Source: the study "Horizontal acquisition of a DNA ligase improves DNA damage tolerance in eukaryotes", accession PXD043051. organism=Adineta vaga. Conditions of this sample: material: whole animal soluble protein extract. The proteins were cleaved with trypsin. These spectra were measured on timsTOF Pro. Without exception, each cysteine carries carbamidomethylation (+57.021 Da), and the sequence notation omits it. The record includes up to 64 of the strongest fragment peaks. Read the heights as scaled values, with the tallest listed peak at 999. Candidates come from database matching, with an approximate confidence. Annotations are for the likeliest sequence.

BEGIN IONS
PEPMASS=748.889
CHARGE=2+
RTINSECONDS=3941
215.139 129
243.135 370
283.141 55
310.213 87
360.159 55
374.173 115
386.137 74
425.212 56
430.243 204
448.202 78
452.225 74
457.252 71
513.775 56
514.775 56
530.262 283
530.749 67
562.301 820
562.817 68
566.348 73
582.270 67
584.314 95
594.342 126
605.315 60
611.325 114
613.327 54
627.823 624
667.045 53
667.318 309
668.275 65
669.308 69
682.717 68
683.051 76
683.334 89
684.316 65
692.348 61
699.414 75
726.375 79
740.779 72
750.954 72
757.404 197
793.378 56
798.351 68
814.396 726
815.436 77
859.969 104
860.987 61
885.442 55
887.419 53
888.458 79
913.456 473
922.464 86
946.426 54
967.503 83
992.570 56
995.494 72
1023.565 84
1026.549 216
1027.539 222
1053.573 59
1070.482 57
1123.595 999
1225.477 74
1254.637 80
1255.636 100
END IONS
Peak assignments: 215.139: a2, 243.135: b2, 310.213: int(PLV), 374.173: b3, 513.775: y8(2+), 530.262: y4, 562.301: y9(2+), 584.314: b5, 594.342: int(PLVFH), 627.823: y10(2+), 667.318: y5, 683.334: y11-18(2+), 692.348: y11(2+), 757.404: int(PLVFHY), 814.396: y6, 913.456: y7, 967.503: b8, 1026.549: y8, 1123.595: y9, 1254.637: y10, 1255.636: y10 isotope
Interpretation: IEMPLVFHYGYK (near certain, 99%)
Chemical formula: C73H105N15O17S; Calculated monoisotopic mass: 1495.7534 Da; Bonds covered: 8 of 11; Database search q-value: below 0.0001